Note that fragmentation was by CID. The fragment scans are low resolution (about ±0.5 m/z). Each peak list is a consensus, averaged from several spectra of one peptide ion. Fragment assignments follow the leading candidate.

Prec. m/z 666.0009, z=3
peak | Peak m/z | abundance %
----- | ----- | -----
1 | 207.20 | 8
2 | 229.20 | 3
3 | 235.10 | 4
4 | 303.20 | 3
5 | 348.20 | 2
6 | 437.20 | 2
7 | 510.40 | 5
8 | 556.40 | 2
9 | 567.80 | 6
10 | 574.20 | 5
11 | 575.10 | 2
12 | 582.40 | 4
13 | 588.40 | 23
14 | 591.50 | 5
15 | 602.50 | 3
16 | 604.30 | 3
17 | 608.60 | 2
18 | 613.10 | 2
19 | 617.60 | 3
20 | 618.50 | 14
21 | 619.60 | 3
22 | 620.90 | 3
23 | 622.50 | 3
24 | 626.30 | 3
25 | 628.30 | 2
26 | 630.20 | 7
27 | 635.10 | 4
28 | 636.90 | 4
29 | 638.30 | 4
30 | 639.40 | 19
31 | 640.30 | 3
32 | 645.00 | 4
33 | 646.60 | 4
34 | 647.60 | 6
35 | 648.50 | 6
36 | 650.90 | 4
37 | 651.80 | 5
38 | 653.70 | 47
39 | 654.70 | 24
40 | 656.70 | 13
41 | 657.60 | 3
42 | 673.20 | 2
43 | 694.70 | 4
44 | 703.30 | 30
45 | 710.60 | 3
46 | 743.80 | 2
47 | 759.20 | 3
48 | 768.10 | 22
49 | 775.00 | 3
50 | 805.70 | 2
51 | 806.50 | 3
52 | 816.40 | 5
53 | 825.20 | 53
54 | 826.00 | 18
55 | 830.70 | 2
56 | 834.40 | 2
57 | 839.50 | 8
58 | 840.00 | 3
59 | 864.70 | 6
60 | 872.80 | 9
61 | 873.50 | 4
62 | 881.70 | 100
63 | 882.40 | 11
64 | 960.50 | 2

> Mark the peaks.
{"y9++": 567.80, "y10++": 618.50, "y11++": 653.70, "y12++": 703.30, "y13++": 768.10, "y14++": 825.20, "y15++": 881.70, "y15+++": 588.40, "b2": 235.10, "b3": 348.20, "y5-H2O": 638.30, "y5-NH3": 639.40, "a2": 207.20, "y15-H2O++ or y15-NH3++": 872.80, "y5-NH3 iso1": 640.30}

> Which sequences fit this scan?
SFLNEVATDIIHQHSER (firm)